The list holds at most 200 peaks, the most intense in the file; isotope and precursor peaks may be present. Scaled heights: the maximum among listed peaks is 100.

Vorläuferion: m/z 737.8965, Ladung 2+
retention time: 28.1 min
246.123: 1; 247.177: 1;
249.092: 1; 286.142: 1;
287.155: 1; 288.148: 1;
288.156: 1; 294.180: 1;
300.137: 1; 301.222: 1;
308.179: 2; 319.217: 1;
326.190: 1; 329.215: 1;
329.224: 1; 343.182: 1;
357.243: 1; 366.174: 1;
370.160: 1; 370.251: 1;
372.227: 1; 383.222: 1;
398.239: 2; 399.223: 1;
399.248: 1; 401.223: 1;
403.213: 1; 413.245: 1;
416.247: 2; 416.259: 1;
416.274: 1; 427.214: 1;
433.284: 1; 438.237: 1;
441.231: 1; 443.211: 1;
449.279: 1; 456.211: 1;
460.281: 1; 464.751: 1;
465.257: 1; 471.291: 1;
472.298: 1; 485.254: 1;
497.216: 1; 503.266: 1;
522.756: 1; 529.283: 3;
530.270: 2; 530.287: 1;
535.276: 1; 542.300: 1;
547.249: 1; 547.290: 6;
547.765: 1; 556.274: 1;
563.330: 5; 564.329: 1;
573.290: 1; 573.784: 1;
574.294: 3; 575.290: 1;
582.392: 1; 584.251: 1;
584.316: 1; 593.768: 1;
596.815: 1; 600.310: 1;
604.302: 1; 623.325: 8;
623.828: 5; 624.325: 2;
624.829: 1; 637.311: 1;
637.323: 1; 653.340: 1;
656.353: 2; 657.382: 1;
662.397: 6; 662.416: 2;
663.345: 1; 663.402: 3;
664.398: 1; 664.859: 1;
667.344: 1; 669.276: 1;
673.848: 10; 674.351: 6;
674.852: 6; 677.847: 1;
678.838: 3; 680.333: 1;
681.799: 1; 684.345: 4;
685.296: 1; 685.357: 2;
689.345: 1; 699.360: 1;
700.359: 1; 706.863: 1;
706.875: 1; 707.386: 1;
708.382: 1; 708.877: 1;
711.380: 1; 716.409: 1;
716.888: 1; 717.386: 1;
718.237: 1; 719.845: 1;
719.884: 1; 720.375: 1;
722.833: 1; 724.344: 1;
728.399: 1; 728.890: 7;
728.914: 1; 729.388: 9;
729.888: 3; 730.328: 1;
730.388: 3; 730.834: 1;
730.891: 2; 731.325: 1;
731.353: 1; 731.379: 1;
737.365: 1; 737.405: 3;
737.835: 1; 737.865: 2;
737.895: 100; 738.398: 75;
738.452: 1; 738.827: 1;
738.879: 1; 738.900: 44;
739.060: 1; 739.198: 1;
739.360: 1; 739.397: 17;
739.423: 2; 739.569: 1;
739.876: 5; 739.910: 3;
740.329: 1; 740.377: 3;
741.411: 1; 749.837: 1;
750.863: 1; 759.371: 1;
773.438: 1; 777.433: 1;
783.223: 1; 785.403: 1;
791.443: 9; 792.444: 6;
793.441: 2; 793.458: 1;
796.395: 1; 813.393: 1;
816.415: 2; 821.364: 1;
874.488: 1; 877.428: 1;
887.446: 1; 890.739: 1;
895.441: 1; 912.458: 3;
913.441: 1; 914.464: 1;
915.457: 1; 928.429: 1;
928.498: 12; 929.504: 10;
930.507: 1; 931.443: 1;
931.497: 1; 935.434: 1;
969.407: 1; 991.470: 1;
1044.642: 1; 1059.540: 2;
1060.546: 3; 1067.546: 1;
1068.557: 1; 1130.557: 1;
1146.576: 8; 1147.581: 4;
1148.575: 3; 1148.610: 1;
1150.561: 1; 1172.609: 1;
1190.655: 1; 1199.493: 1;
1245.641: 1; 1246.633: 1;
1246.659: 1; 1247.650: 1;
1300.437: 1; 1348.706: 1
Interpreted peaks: 416.259 -> y3, 563.330 -> y4, 662.397 -> y5, 791.443 -> y6, 928.498 -> y7, 464.751 -> y7++, 1146.576 -> y9, 573.784 -> y9++, 1245.641 -> y10, 623.325 -> y10++, 673.848 -> y11++, 329.215 -> b3, 416.247 -> b4, 547.290 -> b5, 684.345 -> b6, 813.393 -> b7, 912.458 -> b8, 1059.540 -> b9, 530.270 -> b9++, 1172.609 -> b10, 773.438 -> y6-H2O, 398.239 -> b4-H2O, 399.223 -> b4-NH3, 529.283 -> b5-H2O, 895.441 -> b8-NH3, 301.222 -> a3, 656.353 -> a6, 728.890 -> precursor-H2O++, 729.388 -> precursor-NH3++, 737.895 -> precursor++, 288.156 -> internal TVS, 366.174 -> internal HEV, 497.216 -> internal MHEV, 530.287 -> b5-H2O iso1, 564.329 -> y4 iso1, 623.828 -> y10++ iso1, 624.325 -> y10++ iso2, 624.829 -> y10++ iso3, 663.402 -> y5 iso1, 674.351 -> y11++ iso1, 674.852 -> y11++ iso2, 729.888 -> precursor-NH3++ iso1, 730.388 -> precursor-NH3++ iso2, 730.891 -> precursor-NH3++ iso3, 738.398 -> precursor++ iso1, 792.444 -> y6 iso1, 793.441 -> y6 iso2, 929.504 -> y7 iso1, 930.507 -> y7 iso2, 1147.581 -> y9 iso1, 1148.575 -> y9 iso2
Peptide: KTVSMHEVFLQR (prob. 0.99)
Precursor mass error: +1.5 ppm | Bond coverage: 10 of 11 | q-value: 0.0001 | Order not shown by the fragments: Q11-R12

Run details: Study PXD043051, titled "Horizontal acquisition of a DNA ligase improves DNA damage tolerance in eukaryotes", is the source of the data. This sample is of Adineta vaga origin. Sample conditions: material: whole animal soluble protein extract. The enzyme used for digestion was trypsin. Instrument = timsTOF Pro.